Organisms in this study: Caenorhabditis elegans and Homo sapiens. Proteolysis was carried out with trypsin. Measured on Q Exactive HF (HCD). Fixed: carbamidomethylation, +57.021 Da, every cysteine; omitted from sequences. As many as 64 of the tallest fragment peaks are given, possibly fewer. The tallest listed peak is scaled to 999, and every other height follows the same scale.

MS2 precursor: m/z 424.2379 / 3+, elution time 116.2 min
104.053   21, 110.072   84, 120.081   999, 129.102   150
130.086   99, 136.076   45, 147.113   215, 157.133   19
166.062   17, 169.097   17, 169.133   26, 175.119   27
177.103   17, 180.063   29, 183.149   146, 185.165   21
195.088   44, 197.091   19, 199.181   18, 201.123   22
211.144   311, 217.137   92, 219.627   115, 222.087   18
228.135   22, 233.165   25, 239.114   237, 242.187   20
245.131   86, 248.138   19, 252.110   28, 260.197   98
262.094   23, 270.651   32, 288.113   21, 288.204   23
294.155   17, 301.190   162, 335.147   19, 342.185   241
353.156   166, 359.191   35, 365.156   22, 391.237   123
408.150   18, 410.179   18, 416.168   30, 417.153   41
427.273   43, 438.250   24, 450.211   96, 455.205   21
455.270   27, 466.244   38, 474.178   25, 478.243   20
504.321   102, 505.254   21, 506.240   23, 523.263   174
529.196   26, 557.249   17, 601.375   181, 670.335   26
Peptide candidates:
- THNIGFPLMIK - very high
PTMs: none
Formula: C59H95N15O14S
Theoretical neutral mass: 1269.6904 Da
Matched intensity: 79%
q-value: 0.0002
Taxon: Caenorhabditis elegans
Measured neutral mass: 1269.692 Da
Explained peaks:
104.053   21 immonium M, 110.072   84 immonium H, 120.081   999 immonium F, 129.102   150 y1-H2O
130.086   99 y1-NH3, 136.076   45 none, 147.113   215 y1, 157.133   19 none
166.062   17 none, 169.097   17 none, 169.133   26 none, 175.119   27 none
177.103   17 none, 180.063   29 none, 183.149   146 int. PL-CO, 185.165   21 none
195.088   44 none, 197.091   19 none, 199.181   18 none, 201.123   22 none
211.144   311 int. PL, 217.137   92 int. LM-CO, 219.627   115 none, 222.087   18 none
228.135   22 int. NI, 233.165   25 none, 239.114   237 b2, 242.187   20 y2-H2O
245.131   86 int. LM, 248.138   19 none, 252.110   28 int. HN, 260.197   98 y2
262.094   23 none, 270.651   32 none, 288.113   21 none, 288.204   23 none
294.155   17 none, 301.190   162 y5 2+, 335.147   19 b3-H2O, 342.185   241 int. PLM
353.156   166 b3, 359.191   35 none, 365.156   22 none, 391.237   123 y3
408.150   18 none, 410.179   18 none, 416.168   30 none, 417.153   41 none
427.273   43 none, 438.250   24 a4, 450.211   96 none, 455.205   21 none
455.270   27 int. PLMI, 466.244   38 b4, 474.178   25 none, 478.243   20 none
504.321   102 y4, 505.254   21 b5-H2O, 506.240   23 b5-NH3, 523.263   174 b5
529.196   26 none, 557.249   17 none, 601.375   181 y5, 670.335   26 b6